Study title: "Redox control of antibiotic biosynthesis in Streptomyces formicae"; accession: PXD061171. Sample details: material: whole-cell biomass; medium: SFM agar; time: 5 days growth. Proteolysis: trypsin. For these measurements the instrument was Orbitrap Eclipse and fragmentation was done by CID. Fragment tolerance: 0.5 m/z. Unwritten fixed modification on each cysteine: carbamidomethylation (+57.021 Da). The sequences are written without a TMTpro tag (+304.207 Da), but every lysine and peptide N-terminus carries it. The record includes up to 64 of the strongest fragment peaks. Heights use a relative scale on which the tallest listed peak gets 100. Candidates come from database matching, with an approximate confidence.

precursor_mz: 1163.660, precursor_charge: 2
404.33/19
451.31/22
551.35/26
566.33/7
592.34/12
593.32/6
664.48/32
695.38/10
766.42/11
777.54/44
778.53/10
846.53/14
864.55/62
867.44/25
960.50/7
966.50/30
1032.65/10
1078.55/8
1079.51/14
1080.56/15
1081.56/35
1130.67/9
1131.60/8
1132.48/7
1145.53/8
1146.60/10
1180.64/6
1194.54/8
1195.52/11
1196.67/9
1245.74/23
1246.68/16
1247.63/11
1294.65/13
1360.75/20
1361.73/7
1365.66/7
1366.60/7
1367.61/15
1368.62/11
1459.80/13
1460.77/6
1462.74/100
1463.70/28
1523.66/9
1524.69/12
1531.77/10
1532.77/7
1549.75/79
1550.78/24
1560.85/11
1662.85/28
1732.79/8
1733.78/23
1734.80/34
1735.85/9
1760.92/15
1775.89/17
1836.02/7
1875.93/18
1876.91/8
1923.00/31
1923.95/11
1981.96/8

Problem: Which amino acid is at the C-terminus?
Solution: Lysine, symbol K.

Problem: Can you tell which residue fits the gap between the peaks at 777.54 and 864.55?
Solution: Observed 87.01, residue mass 87.03, matched to serine (S).

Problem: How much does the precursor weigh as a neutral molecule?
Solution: The value is 2325.305 Da, the product of (m/z − 1.00728) and 2.

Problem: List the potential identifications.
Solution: VFLLSPANVDVTAEDK - high

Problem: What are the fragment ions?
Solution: y1 (451.31) | y2 (566.33) | y3 (695.38) | y4 (766.42) | y5 (867.44) | y6 (966.50) | y7 (1081.56) | y8 (1180.64) | y9 (1294.65) | y10 (1365.66) | y11 (1462.74) | y12 (1549.75) | y13 (1662.85) | y14 (1775.89) | y15 (1923.00) | b1 (404.33) | b2 (551.35) | b3 (664.48) | b4 (777.54) | b5 (864.55) | b7 (1032.65) | b8 (1146.60) | b9 (1245.74) | b10 (1360.75) | b11 (1459.80) | b12 (1560.85) | b14 (1760.92) | b15 (1875.93) | y12-H2O (1531.77) | b5-H2O (846.53) | b4 iso1 (778.53) | b9 iso1 (1246.68) | b10 iso1 (1361.73) | b11 iso1 (1460.77) | y11 iso1 (1463.70) | y12 iso1 (1550.78) | b15 iso1 (1876.91) | y15 iso1 (1923.95)

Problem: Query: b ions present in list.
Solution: b1, b2, b3, b4, b5, b7, b8, b9, b10, b11, b12, b14 and b15.